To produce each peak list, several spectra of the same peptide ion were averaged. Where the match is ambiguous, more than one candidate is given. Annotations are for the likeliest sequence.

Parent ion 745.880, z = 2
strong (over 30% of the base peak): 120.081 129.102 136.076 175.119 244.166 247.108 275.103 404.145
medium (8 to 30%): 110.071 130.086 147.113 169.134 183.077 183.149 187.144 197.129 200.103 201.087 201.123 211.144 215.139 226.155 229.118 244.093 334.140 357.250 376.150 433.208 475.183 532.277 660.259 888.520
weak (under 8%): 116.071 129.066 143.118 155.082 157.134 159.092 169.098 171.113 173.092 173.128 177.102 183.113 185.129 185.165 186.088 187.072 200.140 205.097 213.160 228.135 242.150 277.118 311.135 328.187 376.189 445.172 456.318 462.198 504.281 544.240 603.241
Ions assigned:
| m/z | ion |
|---|---|
| 120.08 | imm(F) |
| 129.10 | y1-H2O |
| 130.09 | y1-NH3 |
| 136.08 | imm(Y) |
| 147.11 | y1 |
| 173.09 | int. EA-CO |
| 177.10 | int. GF-CO |
| 183.08 | int. EA-H2O |
| 183.15 | int. IP-CO |
| 185.17 | int. VI-CO |
| 186.09 | int. QG |
| 200.10 | int. AQ |
| 201.09 | int. EA |
| 201.12 | int. EV-CO |
| 205.10 | int. GF |
| 211.14 | int. IP |
| 213.16 | int. VI |
| 226.16 | y2-H2O |
| 229.12 | int. EV |
| 244.17 | y2 |
| 247.11 | a2 |
| 275.10 | b2 |
| 277.12 | int. FE |
| 328.19 | int. EVV |
| 334.14 | int. GFE |
| 357.25 | y3 |
| 376.15 | a3 |
| 376.19 | int. FEV |
| 404.15 | b3 |
| 433.21 | int. GFEV |
| 456.32 | y4 |
| 462.20 | int. QGFE |
| 475.18 | b4 |
| 603.24 | b5 |
| 660.26 | b6 |
| 888.52 | y8 |
Plausible peptides:
* Q(-17.03)YEAQGFEVVIPK: very high, 99%
Theoretical neutral mass: 1489.7453 Da; Intensity explained: 71%; Bond coverage: 9 of 12; Protein's organism: Escherichia coli; Residues whose order the peaks leave open: Q1-Y2, F7-V9

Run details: Species of origin: Escherichia coli. Frag. method: HCD.